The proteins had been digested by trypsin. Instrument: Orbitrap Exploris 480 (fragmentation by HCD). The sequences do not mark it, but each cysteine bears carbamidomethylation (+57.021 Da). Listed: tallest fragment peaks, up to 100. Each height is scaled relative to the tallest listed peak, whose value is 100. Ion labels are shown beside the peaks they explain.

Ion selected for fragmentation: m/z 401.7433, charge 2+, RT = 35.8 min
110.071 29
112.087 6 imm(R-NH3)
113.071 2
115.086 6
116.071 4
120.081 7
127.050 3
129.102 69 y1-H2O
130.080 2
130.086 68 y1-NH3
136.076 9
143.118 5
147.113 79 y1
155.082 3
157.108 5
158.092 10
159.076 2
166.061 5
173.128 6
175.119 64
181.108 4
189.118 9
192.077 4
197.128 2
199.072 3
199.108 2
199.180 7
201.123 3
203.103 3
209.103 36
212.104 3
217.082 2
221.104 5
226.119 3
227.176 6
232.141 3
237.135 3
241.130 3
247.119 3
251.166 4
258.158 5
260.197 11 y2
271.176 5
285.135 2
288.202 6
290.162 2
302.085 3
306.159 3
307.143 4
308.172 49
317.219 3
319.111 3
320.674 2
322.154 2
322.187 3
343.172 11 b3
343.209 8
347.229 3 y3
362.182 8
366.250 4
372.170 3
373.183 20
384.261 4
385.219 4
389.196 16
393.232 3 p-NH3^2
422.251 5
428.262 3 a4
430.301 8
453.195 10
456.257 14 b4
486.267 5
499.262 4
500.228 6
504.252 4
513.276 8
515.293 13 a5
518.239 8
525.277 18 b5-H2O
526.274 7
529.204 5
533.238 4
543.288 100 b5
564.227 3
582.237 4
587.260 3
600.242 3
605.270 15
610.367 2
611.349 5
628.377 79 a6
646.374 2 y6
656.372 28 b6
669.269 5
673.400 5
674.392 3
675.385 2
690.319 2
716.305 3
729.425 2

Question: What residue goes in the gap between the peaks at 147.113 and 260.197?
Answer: Here the gap is 113.084, a match for leucine or isoleucine (L/I) with its residue mass of 113.084.

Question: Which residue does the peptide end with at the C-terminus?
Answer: It is lysine (K).

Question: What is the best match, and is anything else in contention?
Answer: RGEISIK, strong